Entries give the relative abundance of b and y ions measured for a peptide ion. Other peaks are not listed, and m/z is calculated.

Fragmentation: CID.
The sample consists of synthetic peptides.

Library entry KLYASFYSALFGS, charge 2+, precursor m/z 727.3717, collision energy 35
(310.14, 13%) <y3>
(405.25, 5%) <b3>
(423.22, 6%) <y4>
(476.29, 11%) <b4>
(494.26, 4%) <y5>
(516.26, 2%) <b9++>
(563.32, 16%) <b5>
(572.81, 23%) <b10++>
(581.29, 15%) <y6>
(646.34, 64%) <b11++>
(674.85, 100%) <b12++>
(710.39, 27%) <b6>
(744.36, 10%) <y7>
(873.45, 20%) <b7>
(891.42, 6%) <y8>
(960.48, 8%) <b8>
(978.46, 5%) <y9>
(1031.52, 21%) <b9>
(1049.49, 6%) <y10>
(1144.60, 74%) <b10>
(1212.56, 3%) <y11>
(1291.67, 11%) <b11>

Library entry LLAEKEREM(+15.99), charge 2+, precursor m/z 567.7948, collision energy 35
(166.05, 4%) <y1>
(227.18, 20%) <b2>
(295.10, 1%) <y2>
(298.21, 7%) <b3>
(354.67, 11%) <y5++>
(419.19, 6%) <y6++>
(420.75, 2%) <b7++>
(427.26, 11%) <b4>
(451.20, 17%) <y3>
(454.71, 100%) <y7++>
(485.27, 26%) <b8++>
(511.25, 35%) <y8++>
(555.35, 5%) <b5>
(580.24, 27%) <y4>
(684.39, 9%) <b6>
(708.33, 34%) <y5>
(837.38, 21%) <y6>
(840.49, 6%) <b7>
(908.41, 39%) <y7>
(969.54, 11%) <b8>

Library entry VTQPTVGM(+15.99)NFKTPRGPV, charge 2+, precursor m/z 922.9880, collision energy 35
(329.18, 1%) <b3>
(426.23, 2%) <b4>
(428.26, 2%) <y4>
(508.29, 2%) <y9++>
(525.31, 59%) <y5>
(527.28, 5%) <b5>
(581.81, 2%) <y10++>
(610.31, 3%) <b11++>
(626.36, 49%) <y6>
(659.85, 3%) <y12++>
(660.83, 2%) <b12++>
(683.37, 1%) <b7>
(709.36, 5%) <b13++>
(710.37, 3%) <y13++>
(754.46, 11%) <y7>
(758.90, 100%) <y14++>
(787.41, 8%) <b14++>
(815.92, 20%) <b15++>
(822.93, 6%) <y15++>
(830.41, 4%) <b8>
(864.45, 11%) <b16++>
(873.45, 23%) <y16++>
(901.53, 24%) <y8>
(1015.57, 11%) <y9>
(1091.52, 4%) <b10>
(1162.60, 4%) <y10>
(1219.63, 33%) <y11>
(1318.69, 5%) <y12>
(1320.66, 23%) <b12>
(1419.74, 2%) <y13>
(1516.79, 18%) <y14>

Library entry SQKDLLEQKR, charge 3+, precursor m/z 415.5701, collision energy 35
(175.12, 9%) <y1>
(216.10, 13%) <b2>
(230.11, 1%) <b4++>
(280.66, 2%) <y4++>
(286.66, 4%) <b5++>
(303.21, 5%) <y2>
(337.20, 7%) <y5++>
(343.20, 2%) <b6++>
(344.19, 5%) <b3>
(393.75, 56%) <y6++>
(407.72, 9%) <b7++>
(431.27, 14%) <y3>
(451.26, 18%) <y7++>
(459.22, 18%) <b4>
(471.75, 9%) <b8++>
(515.31, 100%) <y8++>
(535.80, 2%) <b9++>
(560.32, 22%) <y4>
(572.30, 9%) <b5>
(579.34, 2%) <y9++>
(673.40, 3%) <y5>
(685.39, 3%) <b6>
(786.48, 2%) <y6>
(814.43, 3%) <b7>
(901.51, 2%) <y7>